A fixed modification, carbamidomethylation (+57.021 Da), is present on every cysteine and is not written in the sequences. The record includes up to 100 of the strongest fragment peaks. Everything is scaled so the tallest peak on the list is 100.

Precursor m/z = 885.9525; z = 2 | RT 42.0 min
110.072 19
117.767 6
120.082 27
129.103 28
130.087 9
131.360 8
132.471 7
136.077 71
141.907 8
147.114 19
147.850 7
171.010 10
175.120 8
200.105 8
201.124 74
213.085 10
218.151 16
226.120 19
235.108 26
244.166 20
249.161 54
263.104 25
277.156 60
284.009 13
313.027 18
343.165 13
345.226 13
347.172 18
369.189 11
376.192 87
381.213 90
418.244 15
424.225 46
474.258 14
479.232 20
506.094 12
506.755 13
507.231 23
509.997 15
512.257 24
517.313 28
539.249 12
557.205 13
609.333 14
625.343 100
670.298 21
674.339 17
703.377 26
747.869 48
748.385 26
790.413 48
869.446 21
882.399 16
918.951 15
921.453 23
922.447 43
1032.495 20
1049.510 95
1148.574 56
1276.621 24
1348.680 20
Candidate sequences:
- LYFAQVQMSGEVRDK (very high)
PTMs: none
Intensity explained: 44%
Bonds covered: 11 of 14
Measured neutral mass: 1769.890 Da
Order taken from the database: L1-Y2, G10-E11, R13-D14
Marked peaks:
mz,ion
120.082,immonium F
129.103,y1-H2O
130.087,y1-NH3
136.077,immonium Y
147.114,y1
200.105,int(AQ)
249.161,a2
277.156,b2
347.172,int(FAQ)
418.244,y3
424.225,b3
517.313,y4
674.339,y12(2+)
703.377,y6
747.869,y13(2+)
790.413,y7
921.453,y8
1032.495,y9-NH3
1049.510,y9
1148.574,y10
1276.621,y11

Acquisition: Organism of origin: Homo sapiens. Protease used: trypsin. Fragmentation = HCD.